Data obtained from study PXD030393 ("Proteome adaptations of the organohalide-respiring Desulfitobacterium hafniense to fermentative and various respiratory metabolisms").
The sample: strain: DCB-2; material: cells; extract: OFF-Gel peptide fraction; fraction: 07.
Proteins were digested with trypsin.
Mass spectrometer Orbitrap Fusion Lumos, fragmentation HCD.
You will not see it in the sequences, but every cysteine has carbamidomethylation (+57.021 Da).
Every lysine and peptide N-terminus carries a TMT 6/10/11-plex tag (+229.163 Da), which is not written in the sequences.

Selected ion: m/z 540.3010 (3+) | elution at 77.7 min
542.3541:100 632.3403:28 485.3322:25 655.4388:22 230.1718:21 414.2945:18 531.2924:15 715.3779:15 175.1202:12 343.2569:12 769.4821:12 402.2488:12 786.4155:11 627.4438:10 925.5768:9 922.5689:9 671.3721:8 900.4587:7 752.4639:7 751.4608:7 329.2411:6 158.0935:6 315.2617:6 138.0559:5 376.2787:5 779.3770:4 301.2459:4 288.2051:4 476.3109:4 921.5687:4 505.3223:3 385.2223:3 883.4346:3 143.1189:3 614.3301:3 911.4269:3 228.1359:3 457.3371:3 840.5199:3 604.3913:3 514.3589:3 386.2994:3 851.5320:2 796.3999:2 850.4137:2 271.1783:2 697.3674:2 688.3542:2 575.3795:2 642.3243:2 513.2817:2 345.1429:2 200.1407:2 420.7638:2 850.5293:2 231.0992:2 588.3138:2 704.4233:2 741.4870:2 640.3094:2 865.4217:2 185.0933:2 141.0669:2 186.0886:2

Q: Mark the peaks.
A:
y1	175.1202
y2	288.2051
y3	402.2488
y4	531.2924
y5	632.3403
y6	779.3770
y7	850.4137
b1	343.2569
b2	414.2945
b3	485.3322
b4	542.3541
b5	655.4388
b6	769.4821
b7	840.5199
y1-NH3	158.0935
y2-NH3	271.1783
y3-NH3	385.2223
y4-H2O	513.2817
y5-H2O	614.3301
y6-CH4SO	715.3779
y7-CH4SO	786.4155
y8-CH4SO	900.4587
a1	315.2617
a2	386.2994
a3	457.3371
a4	514.3589
a5	627.4438
a6	741.4870
NA internal	186.0886
IN-CO internal	200.1407
IN internal	228.1359
TE internal	231.0992
TEN internal	345.1429
whole tag	230.1718

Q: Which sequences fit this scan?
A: LAAGINAM(ox)TENLR (prob. 99%)

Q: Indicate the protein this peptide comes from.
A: Methyl-accepting chemotaxis sensory transducer (Dhaf_2112, B8FS10), residues 250 to 262.

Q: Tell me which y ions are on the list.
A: y1, y2, y3, y4, y5, y6 and y7.